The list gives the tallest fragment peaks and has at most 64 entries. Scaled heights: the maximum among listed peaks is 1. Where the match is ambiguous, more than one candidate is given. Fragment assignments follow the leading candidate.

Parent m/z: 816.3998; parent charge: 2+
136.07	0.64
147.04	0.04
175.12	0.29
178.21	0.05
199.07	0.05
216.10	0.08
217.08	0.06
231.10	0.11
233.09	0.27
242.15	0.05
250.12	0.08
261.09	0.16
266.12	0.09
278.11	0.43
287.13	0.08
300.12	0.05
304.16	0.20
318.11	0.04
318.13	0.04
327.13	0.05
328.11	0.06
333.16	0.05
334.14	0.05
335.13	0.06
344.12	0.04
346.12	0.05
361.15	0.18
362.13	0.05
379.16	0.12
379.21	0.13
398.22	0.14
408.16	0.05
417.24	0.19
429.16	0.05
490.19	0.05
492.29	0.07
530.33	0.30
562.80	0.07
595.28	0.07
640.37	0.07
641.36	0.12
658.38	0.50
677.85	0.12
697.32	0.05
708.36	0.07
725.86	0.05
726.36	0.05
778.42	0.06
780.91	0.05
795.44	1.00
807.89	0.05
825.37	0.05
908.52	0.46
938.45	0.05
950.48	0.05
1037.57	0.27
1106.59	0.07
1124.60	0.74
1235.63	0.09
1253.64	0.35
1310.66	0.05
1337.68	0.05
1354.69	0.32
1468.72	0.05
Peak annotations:
- 136.07: immonium Y
- 175.12: y(1)
- 199.07: ES-H2O internal
- 216.10: NT internal
- 217.08: ES internal
- 231.10: TE internal
- 242.15: QL internal
- 250.12: a(2)
- 261.09: b(2)-NH3
- 266.12: HQ internal
- 278.11: b(2)
- 287.13: y(2)-NH3
- 300.12: TES-H2O internal
- 304.16: y(2)
- 318.13: TES internal
- 328.11: ESE-H2O internal
- 346.12: ESE internal
- 361.15: b(3)-H2O
- 362.13: b(3)-NH3
- 379.16: b(3)
- 379.21: IHQ internal
- 398.22: y(6)++
- 417.24: y(3)
- 490.19: b(4)-H2O
- 492.29: IHQL internal
- 530.33: y(4)
- 562.80: y(9)++
- 640.37: y(5)-H2O
- 641.36: y(5)-NH3
- 658.38: y(5)
- 677.85: y(11)++
- 725.86: y(12)-H2O++
- 726.36: y(12)-NH3++
- 778.42: y(6)-NH3
- 795.44: y(6)
- 807.89: p-NH3++
- 908.52: y(7)
- 1037.57: y(8)
- 1106.59: y(9)-H2O
- 1124.60: y(9)
- 1235.63: y(10)-H2O
- 1253.64: y(10)
- 1354.69: y(11)
- 1468.72: y(12)
Interpretation: YNTESEIHQLIER
Probability correct: 0.99
Formula: C70H110N20O25
Bonds covered: 12 of 12
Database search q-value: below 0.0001
Taxon: Flavobacterium johnsoniae
Neutral mass: 1630.785 Da

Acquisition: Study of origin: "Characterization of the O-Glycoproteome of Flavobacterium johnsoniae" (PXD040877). Species: Flavobacterium johnsoniae UW101. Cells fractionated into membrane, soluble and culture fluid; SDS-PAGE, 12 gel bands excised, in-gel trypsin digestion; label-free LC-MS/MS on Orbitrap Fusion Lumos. The peptides result from digestion with trypsin. The mass spectrometer was Orbitrap Fusion Lumos.